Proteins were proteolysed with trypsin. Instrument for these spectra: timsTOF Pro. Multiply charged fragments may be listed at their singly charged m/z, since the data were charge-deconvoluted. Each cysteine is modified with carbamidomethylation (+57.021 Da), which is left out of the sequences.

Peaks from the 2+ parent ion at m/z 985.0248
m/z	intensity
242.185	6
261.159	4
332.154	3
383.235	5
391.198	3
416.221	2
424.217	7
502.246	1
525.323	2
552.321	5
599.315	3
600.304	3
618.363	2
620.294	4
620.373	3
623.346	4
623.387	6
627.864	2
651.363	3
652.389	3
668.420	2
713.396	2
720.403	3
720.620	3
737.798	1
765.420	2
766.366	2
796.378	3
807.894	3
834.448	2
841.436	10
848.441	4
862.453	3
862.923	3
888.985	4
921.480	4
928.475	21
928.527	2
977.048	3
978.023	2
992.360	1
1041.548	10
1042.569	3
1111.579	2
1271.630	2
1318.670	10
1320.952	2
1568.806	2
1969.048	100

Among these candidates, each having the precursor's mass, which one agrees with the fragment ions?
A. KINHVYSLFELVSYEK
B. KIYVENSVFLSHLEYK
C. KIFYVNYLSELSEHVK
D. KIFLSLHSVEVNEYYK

C
Matching b and y ions: 1 for A, 2 for B, 10 for C and 1 for D.

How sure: 99%
Explained peaks: [(242.185, "b2"), (383.235, "y3"), (391.198, "int. NYL"), (552.321, "b4"), (599.315, "y5"), (765.420, "b6"), (841.436, "y7"), (862.453, "b14^2+"), (928.475, "b7"), (1041.548, "y9"), (1111.579, "b9-NH3"), (1318.670, "y11"), (1568.806, "b13-H2O")]